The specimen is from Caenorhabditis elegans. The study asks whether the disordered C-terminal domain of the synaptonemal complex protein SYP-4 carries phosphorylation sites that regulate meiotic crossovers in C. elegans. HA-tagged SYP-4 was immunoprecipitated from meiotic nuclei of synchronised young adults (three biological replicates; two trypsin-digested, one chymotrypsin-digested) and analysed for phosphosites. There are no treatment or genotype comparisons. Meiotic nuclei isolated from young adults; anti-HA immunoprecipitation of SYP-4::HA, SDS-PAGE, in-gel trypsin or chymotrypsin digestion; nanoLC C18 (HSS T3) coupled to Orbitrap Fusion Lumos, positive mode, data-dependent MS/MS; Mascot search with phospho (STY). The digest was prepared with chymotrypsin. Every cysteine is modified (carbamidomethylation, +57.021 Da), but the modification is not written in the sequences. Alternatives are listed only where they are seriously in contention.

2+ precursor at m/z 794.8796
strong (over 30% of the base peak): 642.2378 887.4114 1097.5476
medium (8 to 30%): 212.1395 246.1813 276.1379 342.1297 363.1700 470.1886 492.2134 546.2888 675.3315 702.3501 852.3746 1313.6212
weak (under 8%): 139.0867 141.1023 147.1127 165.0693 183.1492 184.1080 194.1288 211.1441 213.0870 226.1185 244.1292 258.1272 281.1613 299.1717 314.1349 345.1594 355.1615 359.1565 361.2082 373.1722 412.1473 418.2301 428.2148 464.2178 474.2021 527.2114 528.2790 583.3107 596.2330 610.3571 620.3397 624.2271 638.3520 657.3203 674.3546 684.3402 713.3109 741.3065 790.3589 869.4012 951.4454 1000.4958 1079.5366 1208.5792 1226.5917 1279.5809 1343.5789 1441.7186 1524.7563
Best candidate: M(+15.99)KSEPIPDEQGDVK
Estimated probability: 99%
Mods: oxidation on M1
Molecular formula: C66H109N17O26S
Theoretical neutral mass: 1587.7450 Da
Precursor mass error: -0.2 ppm
Cleavages seen: 13 of 13
Protein match: Protein disulfide-isomerase (pdi-3, G5ED07)
Residues: 352-365
Neutral mass: 1587.745 Da
Specificity: one end was not made by the enzyme
Identified fragments: {"y1+": 147.1127, "int. PI-CO": 183.1492, "int. PI": 211.1441, "b2-CH4SO+": 212.1395, "int. PD": 213.0870, "y2+": 246.1813, "b2-H2O+": 258.1272, "b2+": 276.1379, "b3-CH4SO+": 299.1717, "int. SEP": 314.1349, "int. PDE": 342.1297, "b3-H2O+": 345.1594, "y3+": 361.2082, "b3+": 363.1700, "y4+": 418.2301, "b4-CH4SO+": 428.2148, "a4+": 464.2178, "int. PDEQ": 470.1886, "b4-H2O+": 474.2021, "b4+": 492.2134, "int. PDEQG": 527.2114, "y5-H2O+": 528.2790, "y5+": 546.2888, "b6-CH4SO+": 638.3520, "int. PDEQGD": 642.2378, "y12++": 657.3203, "a6+": 674.3546, "y6+": 675.3315, "b6-H2O+": 684.3402, "b6+": 702.3501, "b13-NH3++": 713.3109, "y7+": 790.3589, "y8-H2O+": 869.4012, "y8+": 887.4114, "y9+": 1000.4958, "y10-H2O+": 1079.5366, "y10+": 1097.5476, "y11-H2O+": 1208.5792, "y11+": 1226.5917, "b12-CH4SO+": 1279.5809, "y12+": 1313.6212, "b12+": 1343.5789, "y13+": 1441.7186}